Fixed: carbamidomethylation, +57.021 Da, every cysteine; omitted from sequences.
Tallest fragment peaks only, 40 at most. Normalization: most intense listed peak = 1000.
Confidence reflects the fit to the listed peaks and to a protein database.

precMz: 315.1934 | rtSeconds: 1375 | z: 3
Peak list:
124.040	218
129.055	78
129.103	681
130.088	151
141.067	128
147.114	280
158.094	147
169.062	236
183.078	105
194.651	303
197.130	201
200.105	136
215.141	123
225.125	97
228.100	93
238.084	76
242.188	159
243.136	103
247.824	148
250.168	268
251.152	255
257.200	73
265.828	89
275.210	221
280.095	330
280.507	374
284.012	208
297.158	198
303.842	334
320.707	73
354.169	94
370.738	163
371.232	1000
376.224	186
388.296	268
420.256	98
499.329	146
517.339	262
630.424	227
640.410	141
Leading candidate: NAQLELKK
Reliability: 99%
Other contenders: none
Mods: none; Monoisotopic mass: 942.5498 Da; Error: +9.0 ppm; Residues the ladder does not order: N1-Q3
Fragment assignments:
y1-H2O 129.103
y1-NH3 130.088
y1 147.114
a2 158.094
b2-NH3 169.062
y3²⁺ 194.651
internal-AQ 200.105
internal-LE-CO 215.141
internal-LE-H2O 225.125
internal-LK 242.188
internal-LE 243.136
y4-H2O²⁺ 250.168
y2-H2O 257.200
y2 275.210
y6-H2O²⁺ 370.738
y6-NH3²⁺ 371.232
y3 388.296
y4-H2O 499.329
y4 517.339
y5 630.424

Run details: Taxon: Homo sapiens. Cleavage enzyme: trypsin. Fragmentation by HCD.